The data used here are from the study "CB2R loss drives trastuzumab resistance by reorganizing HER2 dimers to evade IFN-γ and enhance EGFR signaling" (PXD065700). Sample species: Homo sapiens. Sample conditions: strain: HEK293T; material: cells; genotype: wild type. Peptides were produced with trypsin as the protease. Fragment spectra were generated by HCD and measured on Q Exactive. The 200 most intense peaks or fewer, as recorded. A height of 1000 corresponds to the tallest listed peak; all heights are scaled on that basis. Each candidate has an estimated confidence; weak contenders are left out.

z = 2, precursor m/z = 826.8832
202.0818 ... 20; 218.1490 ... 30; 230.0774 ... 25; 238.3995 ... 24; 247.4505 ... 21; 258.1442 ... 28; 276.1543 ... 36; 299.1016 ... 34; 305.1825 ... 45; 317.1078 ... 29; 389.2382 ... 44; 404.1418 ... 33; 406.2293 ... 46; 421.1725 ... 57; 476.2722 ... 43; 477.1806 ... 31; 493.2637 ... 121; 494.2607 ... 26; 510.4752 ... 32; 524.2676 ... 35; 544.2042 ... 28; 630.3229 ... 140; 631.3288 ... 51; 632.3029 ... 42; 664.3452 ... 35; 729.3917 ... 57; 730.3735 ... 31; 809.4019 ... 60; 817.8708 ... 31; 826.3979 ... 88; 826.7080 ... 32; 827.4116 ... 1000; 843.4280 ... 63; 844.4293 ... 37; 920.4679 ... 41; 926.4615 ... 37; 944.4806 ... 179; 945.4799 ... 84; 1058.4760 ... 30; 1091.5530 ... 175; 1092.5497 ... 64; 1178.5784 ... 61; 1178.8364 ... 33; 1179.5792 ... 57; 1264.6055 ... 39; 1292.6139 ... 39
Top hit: SASDNSFTNVHSTSAK, firm
Modified residues: none
Molecular formula: C67H105N21O28
Calculated monoisotopic mass: 1651.7438 Da
Mass error: +4.9 ppm
Explained intensity: 45%
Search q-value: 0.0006
Neutral mass: 1651.752 Da
Cleavage: one end was not made by the enzyme
Residues whose order the peaks leave open: S1-D4, A15-K16
Peak annotations: y2 = 218.15, y3 = 305.18, y4 = 406.23, y5 = 493.26, y6 = 630.32, y7 = 729.39, y8 = 843.43, y9 = 944.48, y10 = 1091.55, y11 = 1178.58, y12 = 1292.61, y9-H2O = 926.46, b6-H2O = 544.20, parent-H2O++ = 817.87, NS internal = 202.08, DN internal = 230.08, SDN-H2O internal = 299.10, SDN internal = 317.11, SDNS internal = 404.14, y6 iso1 = 631.33, y8 iso1 = 844.43, y9 iso1 = 945.48, y10 iso1 = 1092.55, y11 iso1 = 1179.58